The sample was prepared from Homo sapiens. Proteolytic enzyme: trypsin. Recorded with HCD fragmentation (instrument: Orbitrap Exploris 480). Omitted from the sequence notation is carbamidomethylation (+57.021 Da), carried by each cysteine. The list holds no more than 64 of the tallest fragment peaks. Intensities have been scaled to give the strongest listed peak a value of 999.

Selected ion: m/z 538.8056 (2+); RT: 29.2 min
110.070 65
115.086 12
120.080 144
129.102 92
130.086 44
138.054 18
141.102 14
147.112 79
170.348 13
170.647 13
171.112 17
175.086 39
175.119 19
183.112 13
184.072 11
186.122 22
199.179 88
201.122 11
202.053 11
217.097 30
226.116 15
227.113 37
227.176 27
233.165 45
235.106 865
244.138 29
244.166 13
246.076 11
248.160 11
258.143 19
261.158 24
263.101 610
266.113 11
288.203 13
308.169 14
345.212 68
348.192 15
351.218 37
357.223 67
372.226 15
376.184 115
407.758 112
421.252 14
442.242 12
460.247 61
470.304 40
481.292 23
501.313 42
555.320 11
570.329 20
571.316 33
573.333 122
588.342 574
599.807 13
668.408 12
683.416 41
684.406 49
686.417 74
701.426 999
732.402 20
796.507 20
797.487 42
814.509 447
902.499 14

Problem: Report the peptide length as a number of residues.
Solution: Residues: 9.

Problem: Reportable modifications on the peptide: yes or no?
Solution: No modification to report.

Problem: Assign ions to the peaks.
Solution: 120.080 is imm(F); 129.102 is y1-18; 130.086 is y1-17; 147.112 is y1; 183.112 is IS-18 internal; 199.179 is II-28 internal; 201.122 is IS internal; 227.176 is II internal; 233.165 is FI-28 internal; 235.106 is a2; 244.138 is SR internal; 248.160 is y2; 261.158 is FI internal; 263.101 is b2; 345.212 is y3; 348.192 is a3; 351.218 is y6^2; 357.223 is ISR internal; 376.184 is b3; 407.758 is y7^2; 470.304 is IISR internal; 481.292 is y8^2; 501.313 is y4; 570.329 is y5-18; 571.316 is y5-17; 588.342 is y5; 683.416 is y6-18; 684.406 is y6-17; 701.426 is y6; 732.402 is b6; 796.507 is y7-18; 797.487 is y7-17; 814.509 is y7

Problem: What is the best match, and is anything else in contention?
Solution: DFIISRPTK (secure)